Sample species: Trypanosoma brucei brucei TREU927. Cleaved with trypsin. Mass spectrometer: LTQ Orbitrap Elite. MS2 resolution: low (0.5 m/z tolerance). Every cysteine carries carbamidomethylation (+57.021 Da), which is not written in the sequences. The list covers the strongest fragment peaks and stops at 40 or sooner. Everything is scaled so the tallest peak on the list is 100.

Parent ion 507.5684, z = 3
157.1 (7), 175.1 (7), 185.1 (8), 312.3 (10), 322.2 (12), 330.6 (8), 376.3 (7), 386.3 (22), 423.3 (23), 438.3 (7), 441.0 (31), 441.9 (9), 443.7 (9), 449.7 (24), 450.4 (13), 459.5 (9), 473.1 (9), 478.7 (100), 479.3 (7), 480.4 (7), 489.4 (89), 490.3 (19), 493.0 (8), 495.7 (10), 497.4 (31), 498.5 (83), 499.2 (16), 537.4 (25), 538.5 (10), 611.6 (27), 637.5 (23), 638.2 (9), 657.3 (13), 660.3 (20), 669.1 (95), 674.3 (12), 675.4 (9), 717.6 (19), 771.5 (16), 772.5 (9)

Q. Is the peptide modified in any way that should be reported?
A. No modification to report.

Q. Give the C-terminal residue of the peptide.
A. R (arginine).

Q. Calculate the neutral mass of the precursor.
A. 1519.683 Da, the result of (m/z minus 1.00728) times 3.

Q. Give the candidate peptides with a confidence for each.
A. SPDFEVWYGQHR
Match confidence: confident
Alternatives: none close

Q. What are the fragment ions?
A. {"y1": 175.1, "b2": 185.1, "y2": 312.3, "y3-NH3": 423.3, "y11+++": 478.7, "y4-H2O": 479.3, "y4-NH3": 480.4, "y4": 497.4, "y9++": 611.6, "y5": 660.3, "y10++": 669.1, "b11++": 674.3, "y11++": 717.6}

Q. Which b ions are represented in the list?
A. b2 and b11.

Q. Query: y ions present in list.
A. y1, y2, y4, y5, y9, y10 and y11.